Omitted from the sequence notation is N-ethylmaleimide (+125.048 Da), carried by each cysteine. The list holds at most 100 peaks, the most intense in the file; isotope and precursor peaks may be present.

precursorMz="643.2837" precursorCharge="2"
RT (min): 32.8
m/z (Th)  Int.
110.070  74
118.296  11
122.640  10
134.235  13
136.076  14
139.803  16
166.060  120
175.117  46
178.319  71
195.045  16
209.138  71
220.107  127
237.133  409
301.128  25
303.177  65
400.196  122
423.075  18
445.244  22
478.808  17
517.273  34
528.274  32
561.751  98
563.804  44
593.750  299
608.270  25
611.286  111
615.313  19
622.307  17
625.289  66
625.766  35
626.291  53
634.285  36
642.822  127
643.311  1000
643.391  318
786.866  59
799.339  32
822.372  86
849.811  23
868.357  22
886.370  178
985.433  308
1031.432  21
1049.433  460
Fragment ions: 175.117 (y1), 303.177 (y3), 799.339 (y7), 886.370 (y8), 1049.433 (y9), 593.750 (y10^2), 237.133 (b2), 400.196 (b3), 868.357 (b7), 822.372 (y8-CH4SO), 985.433 (y9-CH4SO), 1031.432 (y9-H2O), 561.751 (y10-CH4SO^2), 209.138 (a2), 611.286 (precursor-CH4SO^2), 301.128 (int. HY), 110.070 (immonium H), 136.076 (immonium Y)
Likeliest peptide: VHYSSM[Oxidation]FDAGR
ID confidence: very strong
Molecular formula: C55H80N16O18S; Calculated mass: 1284.5557 Da; Error: -2.2 ppm; Share of listed intensity explained: 51%; Cleavages seen: 7 of 10; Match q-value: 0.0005; Measured neutral mass: 1284.553 Da

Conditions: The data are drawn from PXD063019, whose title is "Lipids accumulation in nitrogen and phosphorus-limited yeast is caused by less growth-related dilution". Organisms in this study: Yarrowia lipolytica and Rhodotorula toruloides. Sample details: strain: IFO0880; material: cells; method: label-free data-dependent acquisition, Orbitrap Fusion Lumos. Proteolytic enzyme: trypsin. The fragmentation method was HCD.